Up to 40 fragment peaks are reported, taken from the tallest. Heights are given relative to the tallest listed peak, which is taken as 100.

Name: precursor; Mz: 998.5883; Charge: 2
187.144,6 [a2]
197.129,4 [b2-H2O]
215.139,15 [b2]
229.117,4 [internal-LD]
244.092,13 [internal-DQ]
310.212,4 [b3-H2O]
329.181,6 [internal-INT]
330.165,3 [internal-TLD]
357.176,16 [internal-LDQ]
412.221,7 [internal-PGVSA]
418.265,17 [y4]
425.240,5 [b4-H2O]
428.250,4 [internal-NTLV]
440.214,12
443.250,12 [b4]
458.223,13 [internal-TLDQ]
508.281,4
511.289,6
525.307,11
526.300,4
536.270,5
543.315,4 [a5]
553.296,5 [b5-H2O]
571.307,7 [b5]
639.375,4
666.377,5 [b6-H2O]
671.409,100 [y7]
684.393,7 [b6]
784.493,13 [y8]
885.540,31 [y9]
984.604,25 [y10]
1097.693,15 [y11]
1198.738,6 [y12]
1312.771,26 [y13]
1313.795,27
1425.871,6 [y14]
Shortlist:
1) LTLDQINTLVTLPGVSALK, 0.99
Modifications: none; Chemical formula: C90H158N22O28; Calculated monoisotopic mass: 1995.1616 Da; Bonds covered: 11 of 18; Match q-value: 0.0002; Residues the ladder does not order: L1-T2, L3-D4, P13-V15, S16-K19

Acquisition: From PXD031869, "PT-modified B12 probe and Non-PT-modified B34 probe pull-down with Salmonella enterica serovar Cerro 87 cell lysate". The sample material stems from Salmonella enterica subsp. enterica serovar Cerro. The sample: strain: Cerro 87; material: cell lysate pull-down; medium: LB; treatment: PT-modified DNA probe B12 pull-down. Protease for the digest: trypsin. The instrument was Q Exactive.